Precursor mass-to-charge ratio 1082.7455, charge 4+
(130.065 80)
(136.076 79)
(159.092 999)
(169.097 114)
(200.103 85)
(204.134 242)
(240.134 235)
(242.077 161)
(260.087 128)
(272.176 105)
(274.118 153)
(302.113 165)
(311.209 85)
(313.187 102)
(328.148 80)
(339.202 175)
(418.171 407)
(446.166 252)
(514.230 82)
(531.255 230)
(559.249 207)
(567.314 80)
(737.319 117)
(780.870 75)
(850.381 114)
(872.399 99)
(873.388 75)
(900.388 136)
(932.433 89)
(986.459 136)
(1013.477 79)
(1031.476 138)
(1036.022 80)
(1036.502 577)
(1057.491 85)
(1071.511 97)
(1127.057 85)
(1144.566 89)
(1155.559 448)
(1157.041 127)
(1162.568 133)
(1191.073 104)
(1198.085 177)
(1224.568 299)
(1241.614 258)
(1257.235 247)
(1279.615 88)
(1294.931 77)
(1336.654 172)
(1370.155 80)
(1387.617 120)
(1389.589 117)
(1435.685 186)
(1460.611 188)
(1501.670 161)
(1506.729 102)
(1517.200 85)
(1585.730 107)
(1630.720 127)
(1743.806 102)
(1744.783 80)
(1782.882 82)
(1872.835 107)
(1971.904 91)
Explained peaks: 204.134 is y2, 1036.502 is y9, 1224.568 is y11, 1387.617 is y12, 1501.670 is y13, 1630.720 is y14, 1743.806 is y15, 872.399 is y15 2+, 1872.835 is y16, 1971.904 is y17, 986.459 is y17 2+, 1071.511 is y19 2+, 1155.559 is y21 2+, 1191.073 is y22 2+, 1370.155 is y25 2+, 1435.685 is y26 2+, 1517.200 is y27 2+, 1585.730 is y28 2+, 1057.491 is y28 3+, 1257.235 is y34 3+, 1294.931 is y35 3+, 260.087 is b3, 446.166 is b4, 559.249 is b5, 242.077 is b3-H2O, 418.171 is a4, 531.255 is a5, 169.097 is int(AP), 240.134 is int(APA), 274.118 is int(DW-CO), 302.113 is int(DW), 339.202 is int(PAAV), 567.314 is int(PAAVVE), 136.076 is imm Y, 159.092 is imm W
Best hit: GSDWLGDQDAIHYMTEQAPAAVVELENYGMPFSRTEDGK
Match confidence: confident
Matched intensity: 68%; Cleavages seen: 19 of 38; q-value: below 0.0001; Protein match: Succinate dehydrogenase [ubiquinone] flavoprotein subunit, mitochondrial (SDHA, P31040); Measured neutral mass: 4326.953 Da; Residues whose order the peaks leave open: G1-D3, G6-I11, T15-Q17, P19-A20, A21-V22, G29-M30, P31-D37, G38-K39
Probably mixed in: QALVEFEDVLGACNAVNYAADNQIYIAGHPAFVNYSTSQK, 4+, precursor 1083.53. Ions: 200.103 is b2, 313.187 is b3, 932.433 is b8, 1144.566 is y10, 1241.614 is y11, 1506.729 is y14, 1782.882 is y16

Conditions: Sample species: Homo sapiens. The sample: strain: HEK-293T; material: nuclear extract; extract: mNeonGreen-Trap immunoprecipitation. Protein digestion was performed with trypsin. Acquired on Orbitrap Exploris 480 with HCD.